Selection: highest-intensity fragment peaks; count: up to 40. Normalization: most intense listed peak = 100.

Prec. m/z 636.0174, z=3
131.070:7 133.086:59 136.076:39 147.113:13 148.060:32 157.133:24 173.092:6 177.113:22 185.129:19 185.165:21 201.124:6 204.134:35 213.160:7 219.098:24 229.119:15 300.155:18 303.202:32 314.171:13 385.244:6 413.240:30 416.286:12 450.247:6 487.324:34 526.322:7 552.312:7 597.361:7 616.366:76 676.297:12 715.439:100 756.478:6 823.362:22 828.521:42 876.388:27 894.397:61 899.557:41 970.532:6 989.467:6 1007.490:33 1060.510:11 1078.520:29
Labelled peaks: y1 (147.113), y2 (204.134), y3 (303.202), y4 (416.286), y5 (487.324), y6 (616.366), y7 (715.439), y8 (828.521), y9 (899.557), b7 (676.297), b8 (823.362), b9 (894.397), b10 (1007.490), b11 (1078.520), b9-H2O (876.388), b10-H2O (989.467), b11-H2O (1060.510), internal AL-CO (157.133), internal AL (185.129), internal IV-CO (185.165), internal VE-CO (201.124), internal IV (213.160), internal VE (229.119), internal VEA (300.155), internal EAL (314.171), internal AIVE (413.240)
Candidate: GPGTSFEFALAIVEALVGK
Confidence: firm
Formula: C89H140N20O26
Monoisotopic mass: 1905.0248 Da
Intensity explained: 76%
Bond coverage: 12 of 18
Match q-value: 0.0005
Protein's organism: Mus musculus
Observed mass: 1905.030 Da
Stretches of unproven order: G1-E7

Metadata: The sample comes from Mus musculus. Experimental condition: material: brain. The protease used was trypsin. Source instrument: Q Exactive.